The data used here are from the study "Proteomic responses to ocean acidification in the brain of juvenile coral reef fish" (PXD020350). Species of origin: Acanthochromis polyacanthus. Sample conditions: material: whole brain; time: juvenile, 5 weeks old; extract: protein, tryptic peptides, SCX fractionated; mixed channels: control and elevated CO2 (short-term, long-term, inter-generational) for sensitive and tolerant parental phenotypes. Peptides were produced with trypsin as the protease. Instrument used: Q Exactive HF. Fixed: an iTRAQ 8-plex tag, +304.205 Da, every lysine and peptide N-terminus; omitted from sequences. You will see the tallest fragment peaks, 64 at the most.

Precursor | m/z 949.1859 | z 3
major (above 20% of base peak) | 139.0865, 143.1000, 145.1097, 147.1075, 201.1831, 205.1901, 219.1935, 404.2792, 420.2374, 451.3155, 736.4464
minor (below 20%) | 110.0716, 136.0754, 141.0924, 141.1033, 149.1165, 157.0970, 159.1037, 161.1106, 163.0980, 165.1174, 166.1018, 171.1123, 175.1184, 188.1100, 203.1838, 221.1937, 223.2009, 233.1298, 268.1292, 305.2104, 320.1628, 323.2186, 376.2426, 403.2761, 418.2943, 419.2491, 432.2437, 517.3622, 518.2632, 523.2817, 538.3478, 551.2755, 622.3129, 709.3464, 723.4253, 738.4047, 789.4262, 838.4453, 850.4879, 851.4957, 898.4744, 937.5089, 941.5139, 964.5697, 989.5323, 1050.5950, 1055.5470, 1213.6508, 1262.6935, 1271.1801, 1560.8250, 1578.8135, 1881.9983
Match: DMASFNQRPIIFALSNPTSK - 0.99
PTMs: only the fixed ones | Theoretical neutral mass: 2844.5418 Da | From protein: Malic enzyme (A0A3Q1G3N9) | Position in protein: 440-459 | Species: Acanthochromis polyacanthus | Order taken from the database: F5-I11, F12-A13, P17-T18
Ions assigned: 305.2104 whole tag, 420.2374 b1, 451.3155 y1, 523.2817 a2, 538.3478 y2, 551.2755 b2, 622.3129 b3, 709.3464 b4, 736.4464 y4, 789.4262 b11^2+, 850.4879 y5, 898.4744 b13^2+, 937.5089 y6, 989.5323 b15-H2O^2+, 1050.5950 y7, 1055.5470 b16^2+, 1213.6508 y19^2+, 1560.8250 b11-NH3